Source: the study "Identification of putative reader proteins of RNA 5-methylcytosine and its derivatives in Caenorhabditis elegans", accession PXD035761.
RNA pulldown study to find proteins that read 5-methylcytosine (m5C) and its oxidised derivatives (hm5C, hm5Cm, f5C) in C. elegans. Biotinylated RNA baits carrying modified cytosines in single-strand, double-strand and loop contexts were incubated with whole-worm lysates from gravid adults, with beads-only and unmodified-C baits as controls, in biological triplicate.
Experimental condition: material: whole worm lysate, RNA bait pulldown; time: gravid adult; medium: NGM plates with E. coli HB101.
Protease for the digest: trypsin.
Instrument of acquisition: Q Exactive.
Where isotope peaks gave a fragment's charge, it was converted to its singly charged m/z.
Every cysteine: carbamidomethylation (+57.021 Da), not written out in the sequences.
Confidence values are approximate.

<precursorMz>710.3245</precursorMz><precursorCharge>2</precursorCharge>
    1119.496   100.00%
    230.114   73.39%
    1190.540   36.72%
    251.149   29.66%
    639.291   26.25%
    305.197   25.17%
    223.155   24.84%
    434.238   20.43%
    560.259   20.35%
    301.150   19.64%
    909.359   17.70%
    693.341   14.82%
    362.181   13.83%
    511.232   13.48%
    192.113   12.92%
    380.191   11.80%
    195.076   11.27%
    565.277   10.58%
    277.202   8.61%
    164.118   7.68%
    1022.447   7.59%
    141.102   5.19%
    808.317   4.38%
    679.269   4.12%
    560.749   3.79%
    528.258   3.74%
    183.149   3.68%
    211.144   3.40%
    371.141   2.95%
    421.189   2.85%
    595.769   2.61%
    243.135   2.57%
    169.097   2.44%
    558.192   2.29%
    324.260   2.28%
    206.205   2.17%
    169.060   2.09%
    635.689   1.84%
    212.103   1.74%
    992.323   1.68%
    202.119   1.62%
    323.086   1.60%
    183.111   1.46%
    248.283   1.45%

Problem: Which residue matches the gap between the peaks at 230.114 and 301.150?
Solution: The gap equals 71.036 and corresponds to alanine (A), which has a residue mass of 71.037.

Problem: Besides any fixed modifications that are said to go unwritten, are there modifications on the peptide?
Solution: No modifications to list.

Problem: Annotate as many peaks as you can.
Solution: 141.10 int. AP-CO, 169.10 int. AP, 183.15 int. PL-CO, 202.12 a2, 211.14 int. PL, 212.10 b2-H2O, 230.11 b2, 301.15 b3, 380.19 b4-H2O, 421.19 y3, 560.26 y9^2, 595.77 y10^2, 679.27 y5, 808.32 y6, 909.36 y7, 1022.45 y8, 1119.50 y9, 1190.54 y10

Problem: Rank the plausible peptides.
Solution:
  TQAPLTEEEMRD 99%

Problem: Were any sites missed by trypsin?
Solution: 1 missed: after R11.

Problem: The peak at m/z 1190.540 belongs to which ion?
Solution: mz=1190.540; ion=y10; description=the last 10 residues (APLTEEEMRD), charge 1+